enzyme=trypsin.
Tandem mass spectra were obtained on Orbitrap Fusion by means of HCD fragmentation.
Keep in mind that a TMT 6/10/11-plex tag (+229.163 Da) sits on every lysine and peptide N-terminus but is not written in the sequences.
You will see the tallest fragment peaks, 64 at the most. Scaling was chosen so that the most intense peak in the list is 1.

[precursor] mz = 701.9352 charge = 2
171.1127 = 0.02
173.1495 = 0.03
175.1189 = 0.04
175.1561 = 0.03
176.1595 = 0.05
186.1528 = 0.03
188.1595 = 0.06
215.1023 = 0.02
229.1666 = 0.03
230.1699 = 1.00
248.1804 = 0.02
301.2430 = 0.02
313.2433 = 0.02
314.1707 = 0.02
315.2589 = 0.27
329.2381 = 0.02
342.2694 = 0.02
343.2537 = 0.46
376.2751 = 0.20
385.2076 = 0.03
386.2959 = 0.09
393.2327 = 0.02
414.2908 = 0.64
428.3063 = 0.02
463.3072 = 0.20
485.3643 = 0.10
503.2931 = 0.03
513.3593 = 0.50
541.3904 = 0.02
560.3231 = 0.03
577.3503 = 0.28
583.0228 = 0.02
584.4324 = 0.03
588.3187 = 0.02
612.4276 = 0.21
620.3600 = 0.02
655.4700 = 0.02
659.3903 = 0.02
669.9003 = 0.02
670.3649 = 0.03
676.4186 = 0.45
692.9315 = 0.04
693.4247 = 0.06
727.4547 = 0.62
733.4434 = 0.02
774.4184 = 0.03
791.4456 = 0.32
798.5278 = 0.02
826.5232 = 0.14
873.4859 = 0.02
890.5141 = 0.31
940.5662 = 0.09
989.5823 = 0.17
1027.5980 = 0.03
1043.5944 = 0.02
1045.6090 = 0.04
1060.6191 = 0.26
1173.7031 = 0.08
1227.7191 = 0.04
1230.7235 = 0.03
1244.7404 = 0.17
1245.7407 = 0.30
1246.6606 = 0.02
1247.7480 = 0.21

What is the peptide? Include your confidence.
LAVVDVNSK
Posterior probability: 99%
Next best: none

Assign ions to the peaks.
internal AV (171.1127); internal VD (215.1023); tag ion (230.1699); internal VVD (314.1707); a1 (315.2589); b1 (343.2537); y1 (376.2751); internal AVVD (385.2076); a2 (386.2959); b2 (414.2908); y2 (463.3072); a3 (485.3643); b3 (513.3593); y3-NH3 (560.3231); y3 (577.3503); a4 (584.4324); b4 (612.4276); y4-NH3 (659.3903); y4 (676.4186); prec-H2O²⁺ (692.9315); prec-NH3²⁺ (693.4247); b5 (727.4547); y5-NH3 (774.4184); y5 (791.4456); a6 (798.5278); b6 (826.5232); y6-NH3 (873.4859); y6 (890.5141); b7 (940.5662); y7 (989.5823); b8 (1027.5980); y8-NH3 (1043.5944); y8 (1060.6191)